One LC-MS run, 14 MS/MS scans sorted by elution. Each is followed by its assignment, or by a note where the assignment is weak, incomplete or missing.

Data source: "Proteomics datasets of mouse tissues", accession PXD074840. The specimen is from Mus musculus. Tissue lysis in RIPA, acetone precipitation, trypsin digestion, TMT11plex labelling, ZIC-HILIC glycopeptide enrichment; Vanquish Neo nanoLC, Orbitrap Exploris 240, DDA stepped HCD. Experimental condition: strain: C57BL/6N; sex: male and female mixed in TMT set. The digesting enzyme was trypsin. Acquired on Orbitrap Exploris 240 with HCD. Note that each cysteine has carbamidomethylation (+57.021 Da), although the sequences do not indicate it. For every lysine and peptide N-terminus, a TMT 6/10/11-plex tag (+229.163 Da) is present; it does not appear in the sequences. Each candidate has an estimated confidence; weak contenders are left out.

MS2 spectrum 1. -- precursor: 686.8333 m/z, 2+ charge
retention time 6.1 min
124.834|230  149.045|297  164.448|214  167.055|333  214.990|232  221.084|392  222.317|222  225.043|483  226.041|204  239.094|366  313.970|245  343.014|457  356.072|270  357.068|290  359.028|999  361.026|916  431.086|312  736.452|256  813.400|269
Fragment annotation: b5 (813.400)
Assignment: HTACNEQQR
Certainty: 60%
Other contenders: none in contention

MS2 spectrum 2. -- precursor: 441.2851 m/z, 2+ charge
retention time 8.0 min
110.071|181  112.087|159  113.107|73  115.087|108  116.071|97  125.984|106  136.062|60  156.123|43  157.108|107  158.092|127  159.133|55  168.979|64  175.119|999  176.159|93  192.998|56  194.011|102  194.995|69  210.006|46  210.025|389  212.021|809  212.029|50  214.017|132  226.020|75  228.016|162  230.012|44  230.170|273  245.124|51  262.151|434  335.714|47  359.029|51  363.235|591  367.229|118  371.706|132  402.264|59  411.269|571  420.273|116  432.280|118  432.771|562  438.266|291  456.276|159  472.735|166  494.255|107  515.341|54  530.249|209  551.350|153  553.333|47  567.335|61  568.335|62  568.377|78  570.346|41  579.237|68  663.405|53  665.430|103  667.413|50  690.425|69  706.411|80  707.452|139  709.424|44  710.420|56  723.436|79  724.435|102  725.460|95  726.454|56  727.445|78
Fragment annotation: none
Assignment: unknown

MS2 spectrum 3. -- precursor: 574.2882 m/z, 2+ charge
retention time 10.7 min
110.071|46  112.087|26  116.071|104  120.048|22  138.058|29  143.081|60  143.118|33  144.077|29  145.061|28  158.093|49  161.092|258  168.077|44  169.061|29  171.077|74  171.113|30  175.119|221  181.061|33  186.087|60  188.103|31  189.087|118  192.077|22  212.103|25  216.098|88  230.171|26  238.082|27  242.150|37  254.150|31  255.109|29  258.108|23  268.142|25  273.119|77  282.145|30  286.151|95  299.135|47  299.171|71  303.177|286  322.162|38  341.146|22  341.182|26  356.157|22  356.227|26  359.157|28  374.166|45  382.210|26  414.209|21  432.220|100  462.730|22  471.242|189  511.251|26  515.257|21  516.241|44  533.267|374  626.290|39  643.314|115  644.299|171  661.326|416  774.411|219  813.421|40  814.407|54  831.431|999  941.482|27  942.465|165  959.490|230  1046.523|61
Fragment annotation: none
Assignment: no peptide assigned

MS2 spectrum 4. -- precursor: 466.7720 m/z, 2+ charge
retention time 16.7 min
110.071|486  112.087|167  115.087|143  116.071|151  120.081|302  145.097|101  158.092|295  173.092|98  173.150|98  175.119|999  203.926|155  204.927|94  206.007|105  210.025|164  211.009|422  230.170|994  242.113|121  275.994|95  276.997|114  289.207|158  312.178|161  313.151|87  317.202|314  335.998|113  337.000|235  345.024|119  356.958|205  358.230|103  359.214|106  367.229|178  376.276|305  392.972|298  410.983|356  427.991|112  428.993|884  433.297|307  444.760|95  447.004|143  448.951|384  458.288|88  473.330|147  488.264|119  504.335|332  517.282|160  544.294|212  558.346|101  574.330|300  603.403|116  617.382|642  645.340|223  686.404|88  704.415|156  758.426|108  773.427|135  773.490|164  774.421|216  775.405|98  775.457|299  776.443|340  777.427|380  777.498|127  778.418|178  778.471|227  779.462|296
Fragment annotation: none
Assignment: no peptide assigned

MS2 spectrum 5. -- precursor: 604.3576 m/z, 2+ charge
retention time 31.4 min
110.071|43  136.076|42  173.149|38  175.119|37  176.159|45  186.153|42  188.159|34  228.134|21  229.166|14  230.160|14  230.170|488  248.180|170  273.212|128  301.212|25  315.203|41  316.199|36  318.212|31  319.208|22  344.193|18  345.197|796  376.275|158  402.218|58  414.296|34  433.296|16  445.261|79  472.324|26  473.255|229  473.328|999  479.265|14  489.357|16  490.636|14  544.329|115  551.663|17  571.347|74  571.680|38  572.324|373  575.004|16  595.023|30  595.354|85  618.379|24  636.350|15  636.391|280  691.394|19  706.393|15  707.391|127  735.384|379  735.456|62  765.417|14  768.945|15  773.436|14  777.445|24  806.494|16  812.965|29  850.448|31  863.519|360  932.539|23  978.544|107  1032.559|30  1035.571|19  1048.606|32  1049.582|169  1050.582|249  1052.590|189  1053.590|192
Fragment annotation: none
Assignment: no reliable match

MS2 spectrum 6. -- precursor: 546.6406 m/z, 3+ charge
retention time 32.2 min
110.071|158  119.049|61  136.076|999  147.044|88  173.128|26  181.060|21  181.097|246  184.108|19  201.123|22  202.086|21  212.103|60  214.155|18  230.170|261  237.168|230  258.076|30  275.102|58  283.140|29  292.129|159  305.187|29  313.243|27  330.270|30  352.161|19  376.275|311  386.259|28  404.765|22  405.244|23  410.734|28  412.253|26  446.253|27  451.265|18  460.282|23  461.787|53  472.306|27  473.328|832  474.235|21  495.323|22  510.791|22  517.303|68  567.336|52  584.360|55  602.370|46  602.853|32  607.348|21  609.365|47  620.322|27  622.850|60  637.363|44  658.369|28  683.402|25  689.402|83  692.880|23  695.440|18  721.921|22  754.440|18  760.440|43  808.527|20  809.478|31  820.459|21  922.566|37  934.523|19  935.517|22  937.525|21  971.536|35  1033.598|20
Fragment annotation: none
Assignment: unidentified

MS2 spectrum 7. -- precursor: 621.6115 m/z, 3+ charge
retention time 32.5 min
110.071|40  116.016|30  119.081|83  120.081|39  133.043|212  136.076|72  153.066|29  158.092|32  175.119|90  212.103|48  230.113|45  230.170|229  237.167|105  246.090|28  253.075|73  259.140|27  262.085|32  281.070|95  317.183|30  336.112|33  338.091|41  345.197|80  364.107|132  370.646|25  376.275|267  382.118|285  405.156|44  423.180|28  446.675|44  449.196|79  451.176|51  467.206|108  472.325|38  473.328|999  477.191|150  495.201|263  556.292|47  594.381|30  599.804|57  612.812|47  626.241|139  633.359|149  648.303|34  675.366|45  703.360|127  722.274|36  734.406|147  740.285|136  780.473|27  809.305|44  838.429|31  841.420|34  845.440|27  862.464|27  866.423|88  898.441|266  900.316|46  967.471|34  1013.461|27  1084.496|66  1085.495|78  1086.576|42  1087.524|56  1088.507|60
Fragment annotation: none
Assignment: unidentified
Some peaks fit a peptide that may have been co-isolated: DGPGFYTTR (2+), giving y1 (175.119); b4 (556.292); b5 (703.360); y7 (841.420); b6 (866.423); y8 (898.441); b7 (967.471)

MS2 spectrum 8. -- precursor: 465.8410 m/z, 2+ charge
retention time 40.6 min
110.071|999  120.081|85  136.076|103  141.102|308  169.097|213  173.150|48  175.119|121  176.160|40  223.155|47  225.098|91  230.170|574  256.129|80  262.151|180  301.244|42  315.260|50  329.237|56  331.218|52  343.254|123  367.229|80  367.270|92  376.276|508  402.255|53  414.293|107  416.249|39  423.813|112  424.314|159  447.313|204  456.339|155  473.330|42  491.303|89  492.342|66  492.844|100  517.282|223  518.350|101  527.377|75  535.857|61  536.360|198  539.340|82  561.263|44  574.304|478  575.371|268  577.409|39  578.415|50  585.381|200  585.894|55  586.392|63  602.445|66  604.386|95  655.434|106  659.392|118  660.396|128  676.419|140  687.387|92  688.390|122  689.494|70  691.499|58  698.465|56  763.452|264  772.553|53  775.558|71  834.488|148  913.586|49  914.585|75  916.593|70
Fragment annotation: none
Assignment: no confident match

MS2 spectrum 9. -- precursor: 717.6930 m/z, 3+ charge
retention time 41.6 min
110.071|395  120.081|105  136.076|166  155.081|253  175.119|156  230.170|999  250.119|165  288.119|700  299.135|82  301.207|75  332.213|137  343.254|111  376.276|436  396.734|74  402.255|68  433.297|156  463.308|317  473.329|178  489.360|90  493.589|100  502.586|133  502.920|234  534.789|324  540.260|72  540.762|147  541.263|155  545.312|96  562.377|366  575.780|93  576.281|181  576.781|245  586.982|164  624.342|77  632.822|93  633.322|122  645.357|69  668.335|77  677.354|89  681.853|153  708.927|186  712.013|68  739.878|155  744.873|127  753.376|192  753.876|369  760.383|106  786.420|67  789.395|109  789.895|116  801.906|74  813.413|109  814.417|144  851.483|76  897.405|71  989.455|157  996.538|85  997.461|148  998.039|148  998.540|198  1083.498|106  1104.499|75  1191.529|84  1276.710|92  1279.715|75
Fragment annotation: none
Assignment: unassigned

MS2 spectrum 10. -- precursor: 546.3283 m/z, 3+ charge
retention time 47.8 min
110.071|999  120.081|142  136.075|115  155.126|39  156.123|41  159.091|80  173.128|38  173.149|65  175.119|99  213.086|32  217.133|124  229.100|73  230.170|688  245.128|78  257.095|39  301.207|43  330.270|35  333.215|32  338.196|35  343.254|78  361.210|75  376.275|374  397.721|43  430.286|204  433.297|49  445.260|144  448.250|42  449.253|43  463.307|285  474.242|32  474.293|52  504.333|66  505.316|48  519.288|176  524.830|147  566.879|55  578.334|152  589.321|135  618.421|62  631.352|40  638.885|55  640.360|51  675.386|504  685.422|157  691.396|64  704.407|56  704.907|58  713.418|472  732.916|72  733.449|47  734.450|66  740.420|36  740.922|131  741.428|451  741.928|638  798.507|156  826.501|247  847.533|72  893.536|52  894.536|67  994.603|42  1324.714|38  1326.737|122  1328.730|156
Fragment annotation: none
Assignment: none found

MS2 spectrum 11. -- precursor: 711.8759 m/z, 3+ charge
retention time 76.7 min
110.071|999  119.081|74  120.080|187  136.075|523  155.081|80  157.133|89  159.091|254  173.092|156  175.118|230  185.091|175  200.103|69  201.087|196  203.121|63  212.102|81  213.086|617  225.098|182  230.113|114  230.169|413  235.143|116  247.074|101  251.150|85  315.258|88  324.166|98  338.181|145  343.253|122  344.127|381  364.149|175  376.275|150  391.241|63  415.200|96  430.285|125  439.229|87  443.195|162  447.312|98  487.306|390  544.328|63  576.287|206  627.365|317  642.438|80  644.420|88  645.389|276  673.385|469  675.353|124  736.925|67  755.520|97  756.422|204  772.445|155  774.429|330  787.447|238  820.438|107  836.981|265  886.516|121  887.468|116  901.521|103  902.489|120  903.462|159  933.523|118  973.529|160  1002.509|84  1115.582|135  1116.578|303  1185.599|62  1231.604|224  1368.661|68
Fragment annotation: none
Assignment: no confident match

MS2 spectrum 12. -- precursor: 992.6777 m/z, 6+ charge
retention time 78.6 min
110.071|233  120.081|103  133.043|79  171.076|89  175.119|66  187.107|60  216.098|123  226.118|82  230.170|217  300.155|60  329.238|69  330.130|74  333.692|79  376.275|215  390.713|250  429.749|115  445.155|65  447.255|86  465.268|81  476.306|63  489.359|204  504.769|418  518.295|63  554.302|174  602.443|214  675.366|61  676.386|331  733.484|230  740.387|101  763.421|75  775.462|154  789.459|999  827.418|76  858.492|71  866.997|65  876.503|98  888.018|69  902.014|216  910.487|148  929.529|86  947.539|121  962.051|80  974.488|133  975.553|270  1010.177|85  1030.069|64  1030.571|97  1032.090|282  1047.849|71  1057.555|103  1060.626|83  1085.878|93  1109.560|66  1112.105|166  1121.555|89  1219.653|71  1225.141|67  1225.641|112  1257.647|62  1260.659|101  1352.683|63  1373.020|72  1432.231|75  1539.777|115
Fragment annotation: none
Assignment: unidentified

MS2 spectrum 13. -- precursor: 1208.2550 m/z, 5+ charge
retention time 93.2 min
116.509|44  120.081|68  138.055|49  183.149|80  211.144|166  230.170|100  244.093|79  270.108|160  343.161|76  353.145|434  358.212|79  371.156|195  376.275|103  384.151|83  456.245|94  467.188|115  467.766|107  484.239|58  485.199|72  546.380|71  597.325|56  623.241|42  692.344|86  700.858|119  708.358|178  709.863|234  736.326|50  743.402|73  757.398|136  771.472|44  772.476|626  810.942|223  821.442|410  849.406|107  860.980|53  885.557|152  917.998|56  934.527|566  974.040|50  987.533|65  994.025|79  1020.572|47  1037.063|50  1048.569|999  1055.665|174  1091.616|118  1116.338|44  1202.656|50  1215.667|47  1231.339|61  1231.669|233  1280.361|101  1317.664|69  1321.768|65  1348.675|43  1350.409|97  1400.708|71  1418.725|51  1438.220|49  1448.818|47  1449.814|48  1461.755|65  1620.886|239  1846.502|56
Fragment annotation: none
Assignment: no peptide assigned

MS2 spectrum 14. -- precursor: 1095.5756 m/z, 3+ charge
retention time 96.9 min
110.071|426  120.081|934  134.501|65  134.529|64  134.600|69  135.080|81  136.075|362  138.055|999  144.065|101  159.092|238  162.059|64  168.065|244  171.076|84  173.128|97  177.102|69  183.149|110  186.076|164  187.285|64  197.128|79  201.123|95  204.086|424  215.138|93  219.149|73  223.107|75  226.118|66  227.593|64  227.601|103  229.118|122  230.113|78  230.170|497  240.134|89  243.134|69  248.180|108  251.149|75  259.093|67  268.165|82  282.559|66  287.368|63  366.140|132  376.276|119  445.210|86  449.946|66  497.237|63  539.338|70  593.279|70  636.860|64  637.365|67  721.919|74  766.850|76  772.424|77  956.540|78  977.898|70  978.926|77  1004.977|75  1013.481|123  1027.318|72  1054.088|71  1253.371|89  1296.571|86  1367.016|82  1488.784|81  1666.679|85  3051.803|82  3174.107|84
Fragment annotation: none
Assignment: none found